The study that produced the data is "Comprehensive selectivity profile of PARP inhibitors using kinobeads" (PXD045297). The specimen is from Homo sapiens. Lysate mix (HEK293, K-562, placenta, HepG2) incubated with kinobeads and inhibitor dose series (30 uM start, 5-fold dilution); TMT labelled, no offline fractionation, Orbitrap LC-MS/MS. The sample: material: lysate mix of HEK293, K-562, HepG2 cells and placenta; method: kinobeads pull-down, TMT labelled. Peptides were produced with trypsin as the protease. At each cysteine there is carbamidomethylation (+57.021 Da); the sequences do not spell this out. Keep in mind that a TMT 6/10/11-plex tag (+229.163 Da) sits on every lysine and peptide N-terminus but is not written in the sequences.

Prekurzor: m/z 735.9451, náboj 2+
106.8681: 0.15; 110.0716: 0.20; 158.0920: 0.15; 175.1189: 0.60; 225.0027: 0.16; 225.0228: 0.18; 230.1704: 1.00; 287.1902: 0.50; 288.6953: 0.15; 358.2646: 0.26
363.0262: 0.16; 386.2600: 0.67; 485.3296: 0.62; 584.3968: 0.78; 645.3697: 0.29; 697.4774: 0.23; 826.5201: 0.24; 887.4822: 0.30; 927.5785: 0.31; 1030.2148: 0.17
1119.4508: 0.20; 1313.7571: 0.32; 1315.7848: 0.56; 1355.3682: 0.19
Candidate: GVVVLETLAGQR
Probability: 99%
Modifications: only the fixed ones | Formula: C62[13C]4H116N17[15N]O19 | Calculated monoisotopic mass: 1469.8769 Da | Error: -0.8 ppm | Matched intensity: 71% | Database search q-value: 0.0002 | Protein: Interleukin-1 receptor-associated kinase 1 (IRAK1, P51617) | Location: 411-422 | Measured neutral mass: 1469.876 Da | Cleavage: one end was not made by the enzyme | Order not fixed by the main ion series: L8-Q11
Fragment matches: {"158.0920": "y1-NH3", "175.1189": "y1", "230.1704": "tag ion", "287.1902": "b1", "358.2646": "a2", "386.2600": "b2", "485.3296": "b3", "584.3968": "b4", "645.3697": "y6", "697.4774": "b5", "826.5201": "b6", "887.4822": "y8", "927.5785": "b7"}